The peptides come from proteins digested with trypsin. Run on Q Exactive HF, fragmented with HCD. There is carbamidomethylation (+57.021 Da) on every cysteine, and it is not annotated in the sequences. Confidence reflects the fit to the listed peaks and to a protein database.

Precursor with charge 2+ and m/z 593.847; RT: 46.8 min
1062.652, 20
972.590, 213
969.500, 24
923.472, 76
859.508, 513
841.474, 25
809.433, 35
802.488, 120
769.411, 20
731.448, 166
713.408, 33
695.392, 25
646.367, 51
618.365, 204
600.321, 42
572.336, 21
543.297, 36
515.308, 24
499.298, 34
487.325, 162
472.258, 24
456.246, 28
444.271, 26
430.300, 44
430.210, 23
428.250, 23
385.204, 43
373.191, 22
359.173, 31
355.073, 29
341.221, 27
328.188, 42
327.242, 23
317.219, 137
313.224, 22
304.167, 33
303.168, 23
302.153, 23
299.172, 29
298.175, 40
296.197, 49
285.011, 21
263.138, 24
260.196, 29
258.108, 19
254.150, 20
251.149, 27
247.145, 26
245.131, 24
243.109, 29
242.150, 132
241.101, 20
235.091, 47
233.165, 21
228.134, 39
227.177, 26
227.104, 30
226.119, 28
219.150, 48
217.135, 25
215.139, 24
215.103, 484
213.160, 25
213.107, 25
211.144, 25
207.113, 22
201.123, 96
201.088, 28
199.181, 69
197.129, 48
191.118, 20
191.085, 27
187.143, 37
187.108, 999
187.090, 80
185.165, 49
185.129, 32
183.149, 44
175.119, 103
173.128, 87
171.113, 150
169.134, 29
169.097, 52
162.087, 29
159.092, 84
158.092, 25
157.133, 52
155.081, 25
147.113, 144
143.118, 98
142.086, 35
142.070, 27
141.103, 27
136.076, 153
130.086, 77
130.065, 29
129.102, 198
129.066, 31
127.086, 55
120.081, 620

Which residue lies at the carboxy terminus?
K, lysine.

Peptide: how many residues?
It has 12 residues.

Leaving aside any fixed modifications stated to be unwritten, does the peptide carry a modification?
Nope.

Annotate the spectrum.
129.066 GA internal
129.102 y1-H2O
130.086 y1-NH3
143.118 LG-CO internal
147.113 y1
157.133 AL-CO internal
171.113 LG internal
185.129 AL internal
185.165 VL-CO internal
187.108 a2
213.160 VL internal
215.103 b2
228.134 GLG internal
242.150 LGA internal
245.131 LM internal
260.196 y2
302.153 LMG internal
317.219 y3
328.188 b3
341.221 VLGA internal
359.173 MGLG internal
373.191 GALM internal
385.204 b4
428.250 a5
430.300 y4
456.246 b5
487.325 y5
618.365 y6
731.448 y7
802.488 y8
859.508 y9
972.590 y10

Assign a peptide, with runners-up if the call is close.
DVLGALMGLGIK, probability 99%

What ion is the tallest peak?
The peak at m/z 187.108 is a2: the first 2 residues (DV), charge 1+, minus CO.

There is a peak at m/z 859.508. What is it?
At m/z 859.508 the ion is y9, which denotes the last 9 residues (GALMGLGIK), charge 1+.